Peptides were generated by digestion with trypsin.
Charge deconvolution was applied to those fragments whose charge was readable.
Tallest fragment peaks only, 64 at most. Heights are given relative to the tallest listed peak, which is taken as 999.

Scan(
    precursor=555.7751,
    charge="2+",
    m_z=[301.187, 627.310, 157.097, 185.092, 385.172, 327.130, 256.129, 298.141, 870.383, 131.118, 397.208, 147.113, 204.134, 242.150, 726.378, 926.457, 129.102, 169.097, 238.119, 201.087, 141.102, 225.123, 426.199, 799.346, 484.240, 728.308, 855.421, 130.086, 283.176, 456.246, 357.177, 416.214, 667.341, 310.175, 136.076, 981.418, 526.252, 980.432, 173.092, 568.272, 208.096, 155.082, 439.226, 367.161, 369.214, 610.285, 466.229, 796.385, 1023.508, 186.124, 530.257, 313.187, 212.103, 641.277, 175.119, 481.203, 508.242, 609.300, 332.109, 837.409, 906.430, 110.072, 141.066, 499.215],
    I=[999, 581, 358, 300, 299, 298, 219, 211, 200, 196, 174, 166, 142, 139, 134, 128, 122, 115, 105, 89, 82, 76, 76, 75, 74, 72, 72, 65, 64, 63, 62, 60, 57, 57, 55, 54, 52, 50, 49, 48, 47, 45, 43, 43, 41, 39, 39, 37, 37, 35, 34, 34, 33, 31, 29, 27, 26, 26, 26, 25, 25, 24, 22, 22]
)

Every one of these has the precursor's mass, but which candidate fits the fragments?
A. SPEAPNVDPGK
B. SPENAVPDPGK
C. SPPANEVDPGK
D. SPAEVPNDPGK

Answer: D
Matched b and y ions by option: 9 for A, 8 for B, 7 for C and 14 for D.

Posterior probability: 99%
Peaks accounted for: {"y1-H2O": 129.102, "y1-NH3": 130.086, "int. PA-CO": 141.102, "y1": 147.113, "int. PG": 155.082, "a2": 157.097, "int. PA": 169.097, "int. AE-CO": 173.092, "b2": 185.092, "y2-H2O": 186.124, "int. AE": 201.087, "y2": 204.134, "int. PN": 212.103, "b3-H2O": 238.119, "b3": 256.129, "y3-H2O": 283.176, "int. PAE": 298.141, "y3": 301.187, "int. PND": 327.130, "a4": 357.177, "b4-H2O": 367.161, "b4": 385.172, "int. PAEV": 397.208, "y4": 416.214, "int. VPND": 426.199, "a5": 456.246, "b5-H2O": 466.229, "int. PNDPG": 481.203, "b5": 484.240, "y5": 530.257, "y6-H2O": 609.300, "y6-NH3": 610.285, "y6": 627.310, "y7": 726.378, "y8-H2O": 837.409, "y8": 855.421, "y9": 926.457, "y10": 1023.508}